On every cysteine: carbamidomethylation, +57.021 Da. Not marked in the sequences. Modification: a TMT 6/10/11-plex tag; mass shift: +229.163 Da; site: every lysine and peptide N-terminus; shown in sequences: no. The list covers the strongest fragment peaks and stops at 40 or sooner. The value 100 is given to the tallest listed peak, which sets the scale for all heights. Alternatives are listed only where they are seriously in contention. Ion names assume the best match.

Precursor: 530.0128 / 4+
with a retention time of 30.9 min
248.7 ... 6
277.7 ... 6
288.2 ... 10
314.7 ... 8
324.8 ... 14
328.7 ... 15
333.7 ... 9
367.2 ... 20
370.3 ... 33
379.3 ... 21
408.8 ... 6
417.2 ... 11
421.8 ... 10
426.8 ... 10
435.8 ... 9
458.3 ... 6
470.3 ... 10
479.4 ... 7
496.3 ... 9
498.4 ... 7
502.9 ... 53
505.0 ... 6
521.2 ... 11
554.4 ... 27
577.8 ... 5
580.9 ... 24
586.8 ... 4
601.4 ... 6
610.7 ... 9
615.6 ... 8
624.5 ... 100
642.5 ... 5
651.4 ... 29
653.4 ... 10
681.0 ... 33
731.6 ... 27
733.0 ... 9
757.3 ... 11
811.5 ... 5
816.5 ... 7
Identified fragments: 248.7 b2++, 277.7 y4++, 288.2 y2+, 328.7 b3++, 367.2 b1+, 379.3 b4++, 408.8 y6++, 417.2 y3+, 435.8 b5++, 479.4 b6++, 496.3 b2+, 554.4 y4+, 577.8 b8-H2O++, 580.9 y9++, 586.8 b8++, 624.5 y10++, 651.4 b9++, 653.4 y5+, 681.0 y11++, 731.6 y12++, 733.0 b10++, 757.3 b4+, 811.5 y13++, 816.5 y6+
Peptide: HECTLSSQEYVHELR
Chance of being right: 0.99
Modified residues: only the fixed ones | Bond coverage: 12 of 14 | From protein: Protein diaphanous homolog 2 (DIAPH2, O60879) | Species: Homo sapiens | Measured neutral mass: 2116.022 Da | Residues the ladder does not order: S7-Q8, L14-R15

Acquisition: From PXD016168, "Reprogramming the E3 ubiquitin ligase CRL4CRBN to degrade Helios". The biological source of the sample is Homo sapiens. Recorded for this sample: run type: fraction series; strain: Jurkat; material: cells; health: T-cell acute lymphoblastic leukemia cell line; time: 4 hours; tmt channels: vehicle (DMSO) x3, ALV1 1 µM, ALV2 1 µM; fraction: 10. The enzyme used for digestion was trypsin. Instrument used: Orbitrap Fusion Lumos. Fragmentation used: CID. Fragments were measured at unit resolution, so match them within 0.5 m/z.